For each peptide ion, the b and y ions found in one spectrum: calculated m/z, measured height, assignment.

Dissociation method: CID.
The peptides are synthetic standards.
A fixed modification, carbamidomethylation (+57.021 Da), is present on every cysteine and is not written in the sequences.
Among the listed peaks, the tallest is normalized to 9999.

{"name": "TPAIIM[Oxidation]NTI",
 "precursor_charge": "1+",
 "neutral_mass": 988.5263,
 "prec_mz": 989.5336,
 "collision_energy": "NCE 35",
 "MZ": [347.193,383.229,494.228,496.313,607.312,643.348,720.396,757.391,791.433,858.439,888.486],
 "rel_int": [80,1155,1097,4785,3061,2350,1128,3559,974,9999,862],
 "ion": ["y3+","b4+","y4+","b5+","y5+","b6+","y6+","b7+","y7+","b8+","y8+"]}

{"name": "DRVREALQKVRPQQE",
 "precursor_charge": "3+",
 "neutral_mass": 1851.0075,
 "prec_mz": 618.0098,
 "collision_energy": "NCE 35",
 "MZ": [186.106,264.156,272.135,276.119,328.677,329.169,364.196,371.204,378.704,404.178,420.738,484.767,501.230,506.780,527.305,548.815,563.322,598.349,656.347,657.331,663.362,676.399,724.926,727.385,741.413,756.400,790.947,840.469,852.984,884.495,968.527,1012.553,1096.622,1125.637,1195.691,1196.675,1325.717],
 "rel_int": [85,1436,960,1631,3053,3053,1239,1059,346,868,1409,3698,4658,2059,2116,5542,8481,9999,1182,4818,1692,3179,3024,595,1949,9466,9177,1298,4288,5479,614,2048,80,815,194,1789,278],
 "ion": ["b3++","b4++","b2+","y2+","b5++","y5++","b6++","b3+","y6++","y3+","b7++","b8++","y4+","y8++","b4+","b9++","y9++","b10++","b5+","y5+","y11++","b11++","b12++","b6+","y12++","y6+","y13++","b7+","b14++","y7+","b8+","y8+","b9+","y9+","b10+","y10+","y11+"]}

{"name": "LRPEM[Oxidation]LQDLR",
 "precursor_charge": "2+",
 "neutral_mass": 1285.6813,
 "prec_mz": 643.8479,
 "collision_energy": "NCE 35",
 "MZ": [270.192,288.203,322.165,367.245,396.208,403.230,496.288,500.250,509.255,531.289,556.792,587.306,756.407,791.408,884.466,999.493,1017.503,1112.577,1173.604],
 "rel_int": [656,9535,49,104,58,159,1113,210,457,193,222,144,127,380,129,9999,1089,344,7],
 "ion": ["b2+","y2+","b5++","b3+","y6++","y3+","b4+","b8++","y8++","y4+","b9++","y9++","b6+","y6+","b7+","b8+","y8+","b9+","y9+"]}

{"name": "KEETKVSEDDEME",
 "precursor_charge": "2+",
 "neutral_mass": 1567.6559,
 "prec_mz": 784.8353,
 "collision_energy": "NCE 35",
 "MZ": [258.145,279.101,358.203,387.187,408.144,466.240,488.235,523.170,541.221,581.267,616.330,638.197,645.788,656.266,711.309,715.398,720.788,767.240,802.430,854.272,931.473,953.340,1046.500,1081.435,1161.527,1182.483,1290.570,1311.526,1421.610,1440.568],
 "rel_int": [475,433,212,485,299,65,513,472,305,1236,1328,1295,2837,640,9999,1710,1661,6772,659,1131,989,826,856,159,1146,870,1082,805,96,1357],
 "ion": ["b2+","y2+","b6++","b3+","y3+","b8++","b4+","y4+","y9++","b10++","b5+","y5+","b11++","y11++","b12++","b6+","y12++","y6+","b7+","y7+","b8+","y8+","b9+","y9+","b10+","y10+","b11+","y11+","b12+","y12+"]}

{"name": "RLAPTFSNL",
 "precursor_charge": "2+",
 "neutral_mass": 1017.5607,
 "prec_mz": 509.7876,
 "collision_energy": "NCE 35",
 "MZ": [219.645,246.145,270.169,270.192,333.177,341.230,343.703,387.219,438.282,444.240,480.245,539.330,581.293,678.346,686.398,749.383,773.430,887.473],
 "rel_int": [58,1576,909,909,2328,8593,962,1438,237,9999,1107,1926,148,6015,5590,666,3474,3581],
 "ion": ["b4++","y2+","b5++","b2+","y3+","b3+","b6++","b7++","b4+","b8++","y4+","b5+","y5+","y6+","b6+","y7+","b7+","b8+"]}